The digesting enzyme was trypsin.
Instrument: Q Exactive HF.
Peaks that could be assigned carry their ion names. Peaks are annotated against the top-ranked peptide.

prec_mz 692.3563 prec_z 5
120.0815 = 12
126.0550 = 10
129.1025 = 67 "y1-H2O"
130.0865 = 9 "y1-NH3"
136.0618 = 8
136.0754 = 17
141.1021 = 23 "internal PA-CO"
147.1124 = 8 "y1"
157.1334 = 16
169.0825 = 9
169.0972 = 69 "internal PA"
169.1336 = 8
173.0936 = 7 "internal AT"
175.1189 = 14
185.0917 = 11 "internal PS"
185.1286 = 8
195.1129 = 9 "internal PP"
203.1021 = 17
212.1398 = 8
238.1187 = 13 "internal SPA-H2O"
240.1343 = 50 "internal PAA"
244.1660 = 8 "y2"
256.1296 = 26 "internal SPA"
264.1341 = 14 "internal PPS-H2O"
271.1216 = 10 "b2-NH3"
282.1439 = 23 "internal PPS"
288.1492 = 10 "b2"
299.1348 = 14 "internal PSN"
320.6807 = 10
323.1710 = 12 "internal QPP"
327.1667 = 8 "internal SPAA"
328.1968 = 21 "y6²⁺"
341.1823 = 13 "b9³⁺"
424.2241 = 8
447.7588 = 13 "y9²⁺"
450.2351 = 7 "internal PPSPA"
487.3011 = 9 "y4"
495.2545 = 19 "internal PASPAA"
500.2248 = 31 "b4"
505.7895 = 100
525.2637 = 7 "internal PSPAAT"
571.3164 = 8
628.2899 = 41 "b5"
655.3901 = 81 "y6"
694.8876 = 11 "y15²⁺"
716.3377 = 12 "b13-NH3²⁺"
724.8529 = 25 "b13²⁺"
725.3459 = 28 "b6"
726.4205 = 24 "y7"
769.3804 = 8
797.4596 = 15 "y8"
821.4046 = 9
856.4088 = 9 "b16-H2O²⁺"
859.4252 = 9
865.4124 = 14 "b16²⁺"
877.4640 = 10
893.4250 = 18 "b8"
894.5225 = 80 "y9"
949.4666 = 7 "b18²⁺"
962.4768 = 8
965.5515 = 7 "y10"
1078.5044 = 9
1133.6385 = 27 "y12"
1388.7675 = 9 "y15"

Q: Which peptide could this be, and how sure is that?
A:
1) MRPDQPPAKEPSNPPSPAATPASPAAPAAPASRPK, 99%

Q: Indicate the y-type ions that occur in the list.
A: y1, y2, y4, y6, y7, y8, y9, y10, y12 and y15.

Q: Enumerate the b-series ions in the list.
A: b2, b4, b5, b6, b8, b9, b13, b16 and b18.

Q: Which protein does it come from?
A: Translation initiation factor 4B (NFIA_091670, A1DIK1, Neosartorya fischeri), residues 296 to 330.

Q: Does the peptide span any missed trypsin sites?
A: 1 in total, after K9.